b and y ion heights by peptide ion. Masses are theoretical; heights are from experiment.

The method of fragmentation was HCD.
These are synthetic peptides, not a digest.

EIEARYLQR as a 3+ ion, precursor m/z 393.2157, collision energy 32
175.119, 39 y1 / 243.134, 1 b2
303.178, 21 y2 / 368.217, 12 y5++
403.735, 79 y6++ / 416.262, 15 y3
438.235, 1 b7++ / 468.257, 100 y7++
524.799, 8 y8++ / 579.325, 22 y4

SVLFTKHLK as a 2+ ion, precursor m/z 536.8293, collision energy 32
147.113, 21 y1 / 187.108, 100 b2
260.197, 14 y2 / 263.179, 1 y4++
300.192, 29 b3 / 313.703, 2 y5++
387.237, 19 y6++ / 397.256, 41 y3
407.235, 3 b7++ / 443.779, 79 y7++
447.260, 3 b4 / 463.777, 1 b8++
493.313, 7 y8++ / 525.351, 12 y4
548.308, 2 b5 / 626.398, 45 y5
676.403, 1 b6 / 773.467, 64 y6
813.462, 1 b7 / 886.551, 59 y7
926.546, 4 b8 / 985.619, 1 y8

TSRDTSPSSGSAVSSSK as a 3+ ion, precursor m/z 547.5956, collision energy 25
147.113, 1 y1 / 161.092, 1 y3++
189.087, 2 b2 / 234.145, 3 y2
254.142, 1 y5++ / 281.135, 1 b5++
289.661, 1 y6++ / 321.177, 5 y3
324.651, 7 b6++ / 333.177, 5 y7++
345.188, 1 b3 / 361.688, 3 y8++
373.177, 23 b7++ / 405.204, 11 y9++
408.209, 22 y4 / 416.693, 29 b8++
460.209, 15 b9++ / 460.215, 15 b4
488.720, 8 b10++ / 497.246, 96 y11++
507.277, 38 y5 / 532.236, 12 b11++
540.762, 2 y12++ / 561.263, 7 b5
567.755, 5 b12++ / 578.314, 28 y6
617.289, 4 b13++ / 648.295, 100 b6
660.805, 2 b14++ / 665.346, 31 y7
722.368, 53 y8 / 726.850, 2 y15++
770.366, 1 y16++ / 809.400, 42 y9
832.380, 20 b8 / 896.432, 21 y10
919.412, 5 b9 / 976.433, 4 b10
993.485, 6 y11 / 1063.465, 1 b11
1134.502, 2 b12

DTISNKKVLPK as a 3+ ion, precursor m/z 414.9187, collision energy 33
147.113, 19 y1 / 217.082, 23 b2
244.166, 100 y2 / 292.710, 1 y5++
330.172, 5 b6++ / 356.758, 4 y6++
357.250, 17 y3 / 413.779, 11 y7++
417.198, 1 b4 / 456.318, 11 y4
457.295, 82 y8++ / 500.295, 1 b9++
513.837, 39 y9++ / 564.361, 3 y10++
584.413, 19 y5 / 712.508, 11 y6
826.551, 7 y7 / 913.583, 11 y8
999.583, 1 b9

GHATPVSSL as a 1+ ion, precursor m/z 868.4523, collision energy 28
195.088, 24 b2 / 266.125, 41 b3
367.172, 92 b4 / 502.287, 100 y5
563.294, 24 b6 / 603.335, 27 y6
650.326, 11 b7 / 737.358, 17 b8

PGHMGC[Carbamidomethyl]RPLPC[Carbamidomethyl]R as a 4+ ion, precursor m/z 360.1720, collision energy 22
146.574, 10 b3++ / 155.081, 1 b2
175.119, 6 y1 / 212.094, 2 b4++
216.605, 10 y3++ / 240.605, 5 b5++
266.116, 7 b7+++ / 292.140, 30 b3
298.467, 10 b8+++ / 321.673, 2 y5++
335.150, 13 y2 / 336.162, 23 b9+++
382.849, 11 y9+++ / 398.671, 11 b7++
399.724, 2 y6++ / 428.535, 4 y10+++
432.202, 53 y3 / 447.197, 6 b8++
447.543, 54 y11+++ / 479.739, 26 y7++
503.739, 19 b9++ / 508.250, 100 y8++
573.770, 38 y9++ / 642.339, 5 y5

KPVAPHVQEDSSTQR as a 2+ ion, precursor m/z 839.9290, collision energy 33
175.119, 7 y1 / 226.155, 7 b2
325.223, 14 b3 / 396.261, 52 b4
578.289, 29 y5 / 593.776, 20 y10++
630.372, 4 b6 / 642.302, 43 y11++
677.821, 32 y12++ / 693.316, 8 y6
727.355, 8 y13++ / 729.441, 6 b7
775.882, 47 y14++ / 822.359, 8 y7
950.417, 20 y8 / 986.542, 4 b9
1049.486, 17 y9 / 1101.569, 10 b10
1186.545, 13 y10 / 1283.597, 100 y11
1354.635, 27 y12 / 1453.703, 12 y13
1550.756, 6 y14

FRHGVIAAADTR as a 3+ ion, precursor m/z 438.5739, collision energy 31
175.119, 25 y1 / 221.121, 6 b3++
249.632, 19 b4++ / 267.138, 1 y5++
276.167, 53 y2 / 299.166, 29 b5++
302.656, 1 y6++ / 304.177, 7 b2
355.708, 19 b6++ / 391.194, 12 y3
391.227, 12 b7++ / 426.746, 4 b8++
441.236, 3 b3 / 462.231, 47 y4
498.257, 38 b4 / 519.778, 1 b10++
533.268, 77 y5 / 597.326, 100 b5
604.305, 99 y6 / 710.410, 15 b6
717.389, 20 y7 / 781.447, 6 b7